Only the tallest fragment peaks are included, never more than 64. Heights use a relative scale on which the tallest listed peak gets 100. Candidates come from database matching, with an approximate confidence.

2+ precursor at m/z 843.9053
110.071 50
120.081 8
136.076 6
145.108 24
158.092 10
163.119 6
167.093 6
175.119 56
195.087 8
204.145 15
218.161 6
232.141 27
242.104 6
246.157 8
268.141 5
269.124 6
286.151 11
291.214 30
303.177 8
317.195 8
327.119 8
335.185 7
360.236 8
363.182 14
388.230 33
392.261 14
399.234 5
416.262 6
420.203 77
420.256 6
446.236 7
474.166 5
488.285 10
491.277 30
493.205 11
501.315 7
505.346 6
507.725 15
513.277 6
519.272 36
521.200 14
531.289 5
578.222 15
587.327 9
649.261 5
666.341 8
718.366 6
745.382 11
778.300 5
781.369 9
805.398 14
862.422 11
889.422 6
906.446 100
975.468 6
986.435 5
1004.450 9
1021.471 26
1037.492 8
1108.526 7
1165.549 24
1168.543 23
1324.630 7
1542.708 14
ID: [+144.1021]-SMGVFN[+0.9840]TSMGNLQR (prob. 0.99)
Modifications: an iTRAQ 4-plex tag on the N-terminus and deamidation on N6 | Elemental formula: C67[13C]3H115N20[15N]O23S2 | Matched intensity: 58% | Cleavages seen: 12 of 13 | Protein match: Golgi-associated RAB2B interactor protein 3 (Garin3, Q5STT6) | Residues: 24-37 | Species: Mus musculus
Explained peaks:
906.45,y8
420.20,b3
175.12,y1
519.27,b4
491.28,a4
232.14,b1
1021.47,y9
145.11,tag ion
1168.54,y10
204.15,a1
805.40,y7
363.18,b2
286.15,y2-NH3
158.09,y1-NH3
1004.45,y9-NH3
587.33,y5
781.37,b6
303.18,y2
666.34,b5
120.08,imm. F
1324.63,y12
335.19,a2
513.28,y4-NH3
889.42,y8-NH3
416.26,y3
718.37,y6
399.23,y3-NH3

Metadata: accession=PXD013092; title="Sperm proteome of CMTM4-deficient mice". Organism: Mus musculus. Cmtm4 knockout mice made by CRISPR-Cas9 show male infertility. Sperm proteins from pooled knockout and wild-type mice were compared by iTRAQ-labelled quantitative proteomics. Conditions of this sample: material: sperm; itraq mix: Cmtm4 knockout and wild type. Cleavage enzyme: trypsin. The mass spectrometer used for acquisition was Q Exactive.